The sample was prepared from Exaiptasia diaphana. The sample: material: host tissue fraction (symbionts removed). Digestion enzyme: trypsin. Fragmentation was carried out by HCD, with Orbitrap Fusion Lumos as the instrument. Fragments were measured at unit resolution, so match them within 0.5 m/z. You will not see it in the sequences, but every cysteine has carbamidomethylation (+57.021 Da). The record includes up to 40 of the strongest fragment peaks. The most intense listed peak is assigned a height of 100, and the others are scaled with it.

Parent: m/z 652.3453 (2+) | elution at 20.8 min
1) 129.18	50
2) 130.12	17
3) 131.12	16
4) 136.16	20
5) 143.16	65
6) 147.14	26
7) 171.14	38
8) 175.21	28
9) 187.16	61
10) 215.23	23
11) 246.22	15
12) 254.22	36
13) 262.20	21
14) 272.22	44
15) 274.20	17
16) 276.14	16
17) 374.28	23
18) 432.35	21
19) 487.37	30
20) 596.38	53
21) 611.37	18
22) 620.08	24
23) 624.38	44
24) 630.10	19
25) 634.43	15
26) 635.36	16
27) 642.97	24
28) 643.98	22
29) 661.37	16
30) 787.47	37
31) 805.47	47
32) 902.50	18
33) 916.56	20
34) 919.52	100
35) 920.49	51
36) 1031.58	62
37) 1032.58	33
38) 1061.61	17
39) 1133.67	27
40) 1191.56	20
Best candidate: AVTINGSTQAVDK
Posterior probability: 0.99
Formula: C54H94N16O21
Explained intensity: 47%
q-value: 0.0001
Precursor neutral mass: 1302.676 Da
Order not fixed by the main ion series: A1-V2, G6-S7, T8-Q9, A10-V11
Peaks accounted for:
1) 129.18	50 "y1-H2O"
2) 130.12	17 "?"
3) 131.12	16 "?"
4) 136.16	20 "?"
5) 143.16	65 "a2"
6) 147.14	26 "y1"
7) 171.14	38 "b2"
8) 175.21	28 "?"
9) 187.16	61 "?"
10) 215.23	23 "?"
11) 246.22	15 "?"
12) 254.22	36 "b3-H2O"
13) 262.20	21 "y2"
14) 272.22	44 "b3"
15) 274.20	17 "?"
16) 276.14	16 "?"
17) 374.28	23 "?"
18) 432.35	21 "y4"
19) 487.37	30 "?"
20) 596.38	53 "?"
21) 611.37	18 "?"
22) 620.08	24 "?"
23) 624.38	44 "?"
24) 630.10	19 "?"
25) 634.43	15 "?"
26) 635.36	16 "?"
27) 642.97	24 "?"
28) 643.98	22 "?"
29) 661.37	16 "y6"
30) 787.47	37 "?"
31) 805.47	47 "y8"
32) 902.50	18 "y9-NH3"
33) 916.56	20 "?"
34) 919.52	100 "y9"
35) 920.49	51 "y9 M+1"
36) 1031.58	62 "?"
37) 1032.58	33 "y10"
38) 1061.61	17 "?"
39) 1133.67	27 "y11"
40) 1191.56	20 "?"